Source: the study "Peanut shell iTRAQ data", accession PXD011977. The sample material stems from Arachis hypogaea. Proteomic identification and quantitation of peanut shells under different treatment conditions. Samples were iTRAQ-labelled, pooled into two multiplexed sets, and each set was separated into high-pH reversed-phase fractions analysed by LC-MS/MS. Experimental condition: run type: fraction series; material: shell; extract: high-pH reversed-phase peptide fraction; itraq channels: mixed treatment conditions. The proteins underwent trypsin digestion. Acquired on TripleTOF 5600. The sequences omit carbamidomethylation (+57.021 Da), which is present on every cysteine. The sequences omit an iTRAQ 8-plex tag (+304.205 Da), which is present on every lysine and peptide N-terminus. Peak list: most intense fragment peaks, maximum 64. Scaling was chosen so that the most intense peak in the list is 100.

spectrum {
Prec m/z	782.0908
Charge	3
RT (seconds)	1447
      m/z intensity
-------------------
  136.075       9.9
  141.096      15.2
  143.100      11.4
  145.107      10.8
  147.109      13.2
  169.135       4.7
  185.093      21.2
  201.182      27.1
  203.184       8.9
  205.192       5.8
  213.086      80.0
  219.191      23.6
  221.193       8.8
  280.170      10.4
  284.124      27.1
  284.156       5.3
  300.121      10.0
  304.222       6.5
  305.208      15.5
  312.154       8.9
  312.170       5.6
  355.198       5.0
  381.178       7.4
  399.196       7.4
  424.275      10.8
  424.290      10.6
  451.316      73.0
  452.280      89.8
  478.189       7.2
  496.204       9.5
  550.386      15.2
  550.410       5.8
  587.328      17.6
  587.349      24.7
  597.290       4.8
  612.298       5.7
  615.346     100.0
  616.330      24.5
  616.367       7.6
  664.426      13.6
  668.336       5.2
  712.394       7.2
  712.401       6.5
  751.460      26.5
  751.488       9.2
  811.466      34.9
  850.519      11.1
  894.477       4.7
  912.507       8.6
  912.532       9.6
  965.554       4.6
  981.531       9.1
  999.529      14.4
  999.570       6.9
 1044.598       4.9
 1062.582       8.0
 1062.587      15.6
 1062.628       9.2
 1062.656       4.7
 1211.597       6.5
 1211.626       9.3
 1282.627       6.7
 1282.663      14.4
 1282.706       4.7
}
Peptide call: FYPVTSPDAPDVSNVK (99%)
Molecular formula: C93[13C]14H166N24[15N]2O32
Calculated monoisotopic mass: 2343.2572 Da
Explained intensity: 68%
Backbone bonds with an ion: 14 of 15
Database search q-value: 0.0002
Taxon: Arachis hypogaea
Order not shown by the fragments: P7-D8
Annotated peaks:
136.075 imm. Y
185.093 SP internal
213.086 PD internal
284.124 PDA internal
300.121 SPD internal
312.154 PDV internal
381.178 PDAP internal
424.290 a1
451.316 y1
452.280 b1
496.204 PDAPD internal
550.386 y2
587.349 a2
597.290 PVTSPD internal
612.298 PDVSNV internal
615.346 b2
616.330 y9-17^2+
664.426 y3
712.394 b3
751.460 y4
811.466 b4
850.519 y5
912.507 b5
965.554 y6
981.531 b6-18
999.529 b6
1044.598 y7-18
1062.628 y7
1211.626 b8
1282.663 b9